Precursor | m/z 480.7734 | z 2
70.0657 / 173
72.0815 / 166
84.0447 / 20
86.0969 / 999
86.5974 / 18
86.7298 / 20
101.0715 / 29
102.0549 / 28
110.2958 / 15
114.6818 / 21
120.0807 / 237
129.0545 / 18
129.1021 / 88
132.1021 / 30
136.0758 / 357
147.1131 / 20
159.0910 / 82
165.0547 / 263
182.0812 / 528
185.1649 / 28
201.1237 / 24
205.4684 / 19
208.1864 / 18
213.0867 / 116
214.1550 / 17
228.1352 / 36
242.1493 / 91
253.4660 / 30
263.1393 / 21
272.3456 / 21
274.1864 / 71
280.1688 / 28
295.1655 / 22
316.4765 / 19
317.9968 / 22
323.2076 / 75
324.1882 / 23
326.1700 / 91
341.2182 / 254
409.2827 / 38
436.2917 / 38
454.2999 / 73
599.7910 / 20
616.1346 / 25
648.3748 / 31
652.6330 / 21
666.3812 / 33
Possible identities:
- QLVIPDLY (confident, 98%)
PTMs: none
Chemical formula: C46H73N9O13
Error: -0.6 ppm
Matched intensity: 71%
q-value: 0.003
Protein match: Glutamate dehydrogenase (NEMVEDRAFT_v1g243194, A7S6F3)
Protein's organism: Nematostella vectensis
Measured neutral mass: 959.532 Da
Labelled peaks:
| m/z | ion |
|---|---|
| 182.0812 | y1 |
| 295.1655 | y2 |
| 242.1493 | b2 |
| 341.2182 | b3 |
| 454.2999 | b4 |
| 666.3812 | b6 |
| 323.2076 | b3-H2O |
| 324.1882 | b3-NH3 |
| 436.2917 | b4-H2O |
| 648.3748 | b6-H2O |
| 101.0715 | a1 |
| 214.1550 | a2 |
| 213.0867 | internal-PD |
| 326.1700 | internal-IPD |
| 70.0657 | imm P |
| 72.0815 | imm V |
| 84.0447 | imm Q-NH3 |
| 86.0969 | imm L/I |
| 136.0758 | imm Y |

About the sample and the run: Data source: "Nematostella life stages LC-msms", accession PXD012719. The sample was prepared from Nematostella vectensis. Peptides were produced with trypsin as the protease. Instrument: Q Exactive. Multiply charged fragments may be listed at their singly charged m/z, since the data were charge-deconvoluted.